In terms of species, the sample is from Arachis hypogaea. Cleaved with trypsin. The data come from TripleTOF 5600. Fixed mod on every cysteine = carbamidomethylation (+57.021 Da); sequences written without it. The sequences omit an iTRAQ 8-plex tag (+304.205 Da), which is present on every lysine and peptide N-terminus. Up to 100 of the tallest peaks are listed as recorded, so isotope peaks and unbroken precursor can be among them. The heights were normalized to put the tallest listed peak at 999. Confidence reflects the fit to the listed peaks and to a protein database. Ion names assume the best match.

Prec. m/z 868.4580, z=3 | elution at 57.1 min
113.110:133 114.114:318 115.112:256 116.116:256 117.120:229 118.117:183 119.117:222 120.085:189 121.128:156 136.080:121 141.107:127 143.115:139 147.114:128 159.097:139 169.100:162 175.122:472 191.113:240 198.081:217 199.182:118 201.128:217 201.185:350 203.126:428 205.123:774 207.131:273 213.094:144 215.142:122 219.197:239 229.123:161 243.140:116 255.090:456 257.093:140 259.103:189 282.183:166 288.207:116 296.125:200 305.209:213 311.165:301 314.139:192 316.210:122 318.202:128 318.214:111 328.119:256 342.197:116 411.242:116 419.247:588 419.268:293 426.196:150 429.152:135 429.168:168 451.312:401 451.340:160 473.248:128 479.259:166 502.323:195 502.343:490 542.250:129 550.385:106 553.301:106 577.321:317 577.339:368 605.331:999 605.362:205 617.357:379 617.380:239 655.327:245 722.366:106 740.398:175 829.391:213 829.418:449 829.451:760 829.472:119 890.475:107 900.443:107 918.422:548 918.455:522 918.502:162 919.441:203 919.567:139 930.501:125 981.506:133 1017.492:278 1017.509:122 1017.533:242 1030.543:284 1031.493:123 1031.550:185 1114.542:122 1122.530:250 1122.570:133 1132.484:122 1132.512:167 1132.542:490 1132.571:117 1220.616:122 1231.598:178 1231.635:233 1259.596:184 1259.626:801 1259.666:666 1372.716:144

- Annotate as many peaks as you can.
  113.110 = tag reporter, 114.114 = tag reporter, 115.112 = tag reporter, 116.116 = tag reporter, 117.120 = tag reporter, 118.117 = tag reporter, 119.117 = tag reporter, 175.122 = y_1, 288.207 = y_2, 305.209 = whole tag, 419.247 = b_1, 502.343 = y_4, 577.339 = a_2, 605.331 = b_2, 617.357 = y_5, 655.327 = internal PSELLD, 829.451 = y_7, 900.443 = b_5-H2O, 918.455 = b_5, 930.501 = y_8, 1017.509 = y_9, 1114.542 = y_10-H2O, 1132.542 = y_10, 1231.598 = y_11, 1259.666 = b_8, 1372.716 = b_9

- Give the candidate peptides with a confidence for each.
  NWPSELLDIVDSTPDDTIIR - very high

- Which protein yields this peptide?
  FAD-binding domain-containing protein (Ahy_A03g016771, A0A445E4A6), residues 292 to 311.

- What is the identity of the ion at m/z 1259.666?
  At m/z 1259.666: b_8, corresponding to the first 8 residues (NWPSELLD), charge 1+.

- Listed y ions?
  y1, y2, y4, y5, y7, y8, y9, y10 and y11.

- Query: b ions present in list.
  b1, b2, b5, b8 and b9.